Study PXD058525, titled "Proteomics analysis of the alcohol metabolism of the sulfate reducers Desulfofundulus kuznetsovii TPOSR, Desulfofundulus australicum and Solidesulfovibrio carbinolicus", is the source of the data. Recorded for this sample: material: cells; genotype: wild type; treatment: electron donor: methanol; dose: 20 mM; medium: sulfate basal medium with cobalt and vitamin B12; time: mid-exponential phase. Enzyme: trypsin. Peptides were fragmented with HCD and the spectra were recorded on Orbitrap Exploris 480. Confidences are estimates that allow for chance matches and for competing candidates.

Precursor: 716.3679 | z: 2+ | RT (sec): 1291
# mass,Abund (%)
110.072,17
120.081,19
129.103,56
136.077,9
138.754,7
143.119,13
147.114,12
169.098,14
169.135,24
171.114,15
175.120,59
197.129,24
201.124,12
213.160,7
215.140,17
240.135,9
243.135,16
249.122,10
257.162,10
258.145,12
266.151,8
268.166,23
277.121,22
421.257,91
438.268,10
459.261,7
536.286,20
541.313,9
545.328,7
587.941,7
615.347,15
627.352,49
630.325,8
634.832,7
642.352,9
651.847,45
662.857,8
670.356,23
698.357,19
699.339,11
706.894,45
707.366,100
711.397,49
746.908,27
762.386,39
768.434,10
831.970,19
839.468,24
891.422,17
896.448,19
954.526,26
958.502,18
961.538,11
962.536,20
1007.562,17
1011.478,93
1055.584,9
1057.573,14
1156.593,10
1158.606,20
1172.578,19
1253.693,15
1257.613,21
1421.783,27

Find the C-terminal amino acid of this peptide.
R, that is, arginine.

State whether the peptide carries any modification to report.
Negative.

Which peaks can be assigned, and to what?
imm F at 120.081; y1 at 175.120; a2 at 215.140; b2 at 243.135; y2-NH3 at 257.162; y3 at 421.257; y4 at 536.286; b5 at 541.313; y11^2+ at 651.847; b6 at 670.356; parent-H2O^2+ at 707.366; y6 at 762.386; y7 at 891.422; b8 at 896.448; b9 at 1011.478; y10-NH3 at 1172.578; b11 at 1257.613

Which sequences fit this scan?
ELAAREPEDFVR
Match probability: 0.99
Another precursor seems to contribute: AETKPAVAAPAPVAVAPAPVVAEKPDATAR/4 at m/z 717.16, with y6 at 630.325; b8 at 768.434; b9 at 839.468; y9 at 958.502; b11 at 1007.562; y10 at 1057.573; y12 at 1253.693; y14 at 1421.783